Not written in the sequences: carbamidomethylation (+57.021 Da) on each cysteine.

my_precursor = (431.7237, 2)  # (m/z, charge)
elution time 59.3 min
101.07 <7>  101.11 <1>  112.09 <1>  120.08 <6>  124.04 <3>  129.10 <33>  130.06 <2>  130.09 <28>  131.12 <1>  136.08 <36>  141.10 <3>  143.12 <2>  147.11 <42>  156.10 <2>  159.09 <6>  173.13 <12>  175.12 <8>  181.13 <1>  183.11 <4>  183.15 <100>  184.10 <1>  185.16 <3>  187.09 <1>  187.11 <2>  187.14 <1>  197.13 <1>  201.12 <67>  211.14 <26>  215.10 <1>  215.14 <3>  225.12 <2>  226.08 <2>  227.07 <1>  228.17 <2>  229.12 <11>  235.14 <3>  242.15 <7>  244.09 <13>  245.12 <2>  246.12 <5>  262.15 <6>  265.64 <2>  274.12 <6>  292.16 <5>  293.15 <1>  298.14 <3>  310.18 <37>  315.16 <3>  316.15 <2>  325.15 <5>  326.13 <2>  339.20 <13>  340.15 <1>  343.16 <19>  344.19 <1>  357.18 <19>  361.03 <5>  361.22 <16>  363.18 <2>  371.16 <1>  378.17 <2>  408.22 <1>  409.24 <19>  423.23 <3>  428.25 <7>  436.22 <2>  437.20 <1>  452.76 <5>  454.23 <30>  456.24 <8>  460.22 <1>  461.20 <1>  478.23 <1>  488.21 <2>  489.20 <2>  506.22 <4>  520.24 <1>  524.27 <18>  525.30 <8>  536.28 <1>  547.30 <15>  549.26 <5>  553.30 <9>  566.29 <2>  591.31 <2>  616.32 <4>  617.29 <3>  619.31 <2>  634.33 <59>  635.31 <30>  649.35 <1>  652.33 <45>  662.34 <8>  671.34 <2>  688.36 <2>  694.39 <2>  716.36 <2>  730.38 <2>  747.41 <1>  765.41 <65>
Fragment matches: 175.12 y1, 262.15 y2, 361.22 y3, 547.30 y4, 634.33 y5, 229.12 b2, 316.15 b3, 245.12 y2-NH3, 344.19 y3-NH3, 265.64 y4-NH3 2+, 616.32 y5-H2O, 298.14 b3-H2O, 201.12 a2, 460.22 int(SWVS), 112.09 immonium R-NH3, 159.09 immonium W
Ranking: {"DLSWVSR": "99%"}
Modifications: none; Molecular formula: C38H59N11O12; Error: -1.9 ppm; Share of listed intensity explained: 21%; Cleavages seen: 5 of 6

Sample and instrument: The biological material was derived from Marchantia polymorpha. Digest: trypsin. Instrument: Q Exactive Plus, HCD.